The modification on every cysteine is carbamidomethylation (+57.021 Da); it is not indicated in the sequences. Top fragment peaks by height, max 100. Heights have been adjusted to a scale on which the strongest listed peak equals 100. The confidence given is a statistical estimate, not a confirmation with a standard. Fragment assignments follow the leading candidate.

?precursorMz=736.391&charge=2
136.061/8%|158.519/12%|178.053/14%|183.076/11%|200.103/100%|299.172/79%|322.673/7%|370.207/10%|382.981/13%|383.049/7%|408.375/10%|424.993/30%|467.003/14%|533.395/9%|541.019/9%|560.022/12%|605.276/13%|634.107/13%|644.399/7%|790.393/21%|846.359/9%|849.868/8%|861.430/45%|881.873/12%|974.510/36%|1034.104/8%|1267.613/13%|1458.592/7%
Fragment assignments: y6 605.276, y8 790.393, y9 861.430, y10 974.510, b2 200.103, b3 299.172, b4 370.207, b2-17 183.076
Candidate: AQVAQIAGKPSSEVS
Reliability: secure
PTMs: none
Molecular formula: C62H106N18O23
Theoretical neutral mass: 1470.7678 Da
From protein: Osmotically-inducible putative lipoprotein OsmE (osmE, P0ADB2)
Position in protein: 46-60
Protein's organism: Escherichia coli
Measured neutral mass: 1470.767 Da
Specificity: one end was not made by the enzyme
Order not fixed by the main ion series: A1-Q2, G8-K9, P10-S15

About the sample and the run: Taxon: Escherichia coli. Conditions of this sample: strain: chi1488 (minicell-producing); material: minicells (cell poles); extract: anti-GFP pull-down of MS2-GFP-bound RNA, on-bead tryptic digest. The protein sample was treated with trypsin for digestion. The spectra were recorded on Q Exactive Plus. Fragment m/z values are singly charged equivalents where a charge could be assigned, and as recorded otherwise.